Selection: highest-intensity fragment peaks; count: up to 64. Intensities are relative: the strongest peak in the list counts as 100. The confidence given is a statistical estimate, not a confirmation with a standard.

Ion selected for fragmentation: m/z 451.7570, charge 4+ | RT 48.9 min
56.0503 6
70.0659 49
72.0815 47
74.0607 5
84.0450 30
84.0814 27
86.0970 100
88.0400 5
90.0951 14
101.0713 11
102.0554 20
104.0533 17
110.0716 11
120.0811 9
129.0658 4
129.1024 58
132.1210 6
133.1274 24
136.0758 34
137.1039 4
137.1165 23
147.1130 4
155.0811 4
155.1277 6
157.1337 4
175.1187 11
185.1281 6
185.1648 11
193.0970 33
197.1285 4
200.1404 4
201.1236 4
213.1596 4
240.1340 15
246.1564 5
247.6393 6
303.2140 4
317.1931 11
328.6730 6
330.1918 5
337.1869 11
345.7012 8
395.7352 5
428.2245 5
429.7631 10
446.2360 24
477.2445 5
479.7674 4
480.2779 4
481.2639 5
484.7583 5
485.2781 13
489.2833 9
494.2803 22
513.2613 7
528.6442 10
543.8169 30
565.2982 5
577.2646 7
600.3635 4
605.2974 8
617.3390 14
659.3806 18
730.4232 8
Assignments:
72.08 immonium V
74.06 y1++
84.05 immonium E-H2O
84.08 immonium K-NH3
86.10 immonium L/I
101.07 immonium Q
102.06 immonium E
129.10 y1-H2O
136.08 immonium Y
147.11 y1
185.16 int(LV-CO)
193.10 a2
213.16 int(LV)
303.21 y2
429.76 y7++
477.24 b4
485.28 y8-H2O++
489.28 y4
494.28 y8++
528.64 y13+++
543.82 y9++
600.36 y10++
605.30 b5
617.34 y5
730.42 y6
Plausible peptides: {"GYKQQLVEKLQGERK": 0.99}
Calculated mass: 1803.0003 Da; Error: -0.8 ppm; Bonds covered: 11 of 14; Protein: Cell division cycle and apoptosis regulator protein 1 (CCAR1, Q8IX12); Protein's organism: Homo sapiens; Order not fixed by the main ion series: G1-Y2, K3-Q4, G12-E13

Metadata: The origin of the sample is Homo sapiens. Experimental condition: strain: U2OS; material: cells; method: SILAC labelling, Q Exactive. Cleavage enzyme: trypsin. MS/MS fragmentation: HCD.